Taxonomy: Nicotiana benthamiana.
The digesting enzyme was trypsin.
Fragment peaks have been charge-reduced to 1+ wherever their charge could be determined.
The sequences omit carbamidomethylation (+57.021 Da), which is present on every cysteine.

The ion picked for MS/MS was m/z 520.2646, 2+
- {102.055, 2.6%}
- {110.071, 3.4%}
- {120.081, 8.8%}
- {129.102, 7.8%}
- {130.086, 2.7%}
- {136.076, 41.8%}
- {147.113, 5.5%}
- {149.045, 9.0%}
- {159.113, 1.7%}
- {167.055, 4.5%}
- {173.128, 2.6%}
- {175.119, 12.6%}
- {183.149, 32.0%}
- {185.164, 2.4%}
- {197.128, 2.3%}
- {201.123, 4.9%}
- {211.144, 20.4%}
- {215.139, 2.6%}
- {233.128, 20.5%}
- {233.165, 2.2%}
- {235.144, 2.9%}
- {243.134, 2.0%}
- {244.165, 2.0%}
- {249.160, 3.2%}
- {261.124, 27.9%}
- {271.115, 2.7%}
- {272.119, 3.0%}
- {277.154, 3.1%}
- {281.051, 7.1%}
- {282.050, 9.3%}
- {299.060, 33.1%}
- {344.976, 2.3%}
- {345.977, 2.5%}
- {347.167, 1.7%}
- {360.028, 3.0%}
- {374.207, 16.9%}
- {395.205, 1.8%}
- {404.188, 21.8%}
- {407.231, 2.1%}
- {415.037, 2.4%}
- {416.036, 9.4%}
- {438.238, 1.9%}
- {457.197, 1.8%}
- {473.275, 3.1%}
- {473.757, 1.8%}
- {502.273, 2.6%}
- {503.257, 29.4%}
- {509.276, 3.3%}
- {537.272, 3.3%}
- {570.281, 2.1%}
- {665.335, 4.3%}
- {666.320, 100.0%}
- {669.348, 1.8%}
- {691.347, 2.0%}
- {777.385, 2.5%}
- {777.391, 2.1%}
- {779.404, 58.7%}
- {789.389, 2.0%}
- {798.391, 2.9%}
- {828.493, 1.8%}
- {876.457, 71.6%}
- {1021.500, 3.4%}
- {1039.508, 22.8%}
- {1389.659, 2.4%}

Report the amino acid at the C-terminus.
Arginine (R)

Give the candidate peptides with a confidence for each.
YPIYVGGN(deam)R [98%]

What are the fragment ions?
175.12 [y1], 347.17 [y3], 404.19 [y4], 503.26 [y5], 666.32 [y6], 779.40 [y7], 876.46 [y8], 261.12 [b2], 374.21 [b3], 537.27 [b4], 233.13 [a2], 509.28 [a4], 183.15 [internal-PI-28], 211.14 [internal-PI], 249.16 [internal-IY-28], 277.15 [internal-IY], 473.28 [internal-PIYV], 136.08 [immonium Y]

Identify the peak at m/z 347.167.
Ion y3 is the peak at m/z 347.167: the last 3 residues (GNR), charge 1+.

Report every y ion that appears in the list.
y1, y3, y4, y5, y6, y7 and y8.

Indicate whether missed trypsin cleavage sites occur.
Count: 0.

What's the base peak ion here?
m/z 666.320 is identified as y6, representing the last 6 residues (YVGGNR), charge 1+.